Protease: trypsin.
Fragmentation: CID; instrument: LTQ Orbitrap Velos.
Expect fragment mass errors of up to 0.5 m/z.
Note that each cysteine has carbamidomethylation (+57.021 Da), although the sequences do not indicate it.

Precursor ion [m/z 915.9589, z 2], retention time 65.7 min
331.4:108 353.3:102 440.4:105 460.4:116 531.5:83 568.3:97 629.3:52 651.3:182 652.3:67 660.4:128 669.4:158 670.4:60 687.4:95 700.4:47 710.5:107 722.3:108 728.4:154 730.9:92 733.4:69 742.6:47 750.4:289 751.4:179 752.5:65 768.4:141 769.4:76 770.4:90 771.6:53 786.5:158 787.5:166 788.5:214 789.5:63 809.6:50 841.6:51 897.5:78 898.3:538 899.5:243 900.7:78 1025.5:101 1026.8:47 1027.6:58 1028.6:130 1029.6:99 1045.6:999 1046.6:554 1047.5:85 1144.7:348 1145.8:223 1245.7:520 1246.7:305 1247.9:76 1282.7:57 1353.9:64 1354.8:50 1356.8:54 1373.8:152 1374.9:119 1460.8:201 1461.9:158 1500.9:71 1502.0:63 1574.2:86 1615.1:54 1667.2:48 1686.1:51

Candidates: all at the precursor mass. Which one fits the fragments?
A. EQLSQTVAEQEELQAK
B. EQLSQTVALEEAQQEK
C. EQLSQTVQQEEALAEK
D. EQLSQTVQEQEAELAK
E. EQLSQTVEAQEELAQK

It's D: EQLSQTVQEQEAELAK. Number of matched b and y ions: 10 for A, 10 for B, 14 for C, 16 for D and 10 for E.

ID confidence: 99%
Fragment assignments: y3 at 331.4; y4 at 460.4; y5 at 531.5; y6 at 660.4; y7 at 788.5; y9 at 1045.6; y10 at 1144.7; y11 at 1245.7; y12 at 1373.8; y13 at 1460.8; y13(2+) at 730.9; y14(2+) at 787.5; b6 at 687.4; b7 at 786.5; b13 at 1500.9; y9-18 at 1027.6; y9-17 at 1028.6; y12-17 at 1356.8; b3-18 at 353.3; b4-18 at 440.4; b5-18 at 568.3; b6-18 at 669.4; b7-18 at 768.4; b8-17 at 897.5; b9-18 at 1025.5; b11-18 at 1282.7; y7 M+1 at 789.5; y9-17 M+1 at 1029.6; y9 M+1 at 1046.6; y10 M+1 at 1145.8; y11 M+1 at 1246.7; y12 M+1 at 1374.9; y13 M+1 at 1461.9; b13 M+1 at 1502.0